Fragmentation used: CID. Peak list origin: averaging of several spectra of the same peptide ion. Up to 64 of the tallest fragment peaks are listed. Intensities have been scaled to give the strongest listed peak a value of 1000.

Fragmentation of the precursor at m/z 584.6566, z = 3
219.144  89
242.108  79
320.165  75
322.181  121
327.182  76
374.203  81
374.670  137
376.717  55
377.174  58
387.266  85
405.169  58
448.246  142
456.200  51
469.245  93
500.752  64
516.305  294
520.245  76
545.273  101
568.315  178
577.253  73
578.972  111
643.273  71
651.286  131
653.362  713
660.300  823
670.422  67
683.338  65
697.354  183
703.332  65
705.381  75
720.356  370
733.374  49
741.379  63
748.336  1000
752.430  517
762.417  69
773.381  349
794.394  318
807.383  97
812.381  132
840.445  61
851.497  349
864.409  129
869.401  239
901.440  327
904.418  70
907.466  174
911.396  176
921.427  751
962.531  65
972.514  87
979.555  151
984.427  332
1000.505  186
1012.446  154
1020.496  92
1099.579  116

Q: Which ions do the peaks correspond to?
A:
mz,ion
387.266,y3 +VIR
516.305,y4 +E
653.362,y5 +H
327.182,y5²⁺
752.430,y6 +V
376.717,y6²⁺
851.497,y7 +V
979.555,y8 +Q
320.165,b2 +RY
545.273,b4 +PQ
660.300,b5 +D
773.381,b6 +I
901.440,b7 +Q
1000.505,b8 +V
500.752,b8²⁺
1099.579,b9 +V
683.338,b11²⁺ +HE
962.531,y8-NH3
643.273,b5-NH3
972.514,a8
578.972,precursor-NH3³⁺

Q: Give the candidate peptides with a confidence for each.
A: RYPQDIQVVHEVIR
Confidence: 0.99

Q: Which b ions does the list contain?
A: b2, b4, b5, b6, b7, b8, b9 and b11.

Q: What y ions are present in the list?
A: y3, y4, y5, y6, y7 and y8.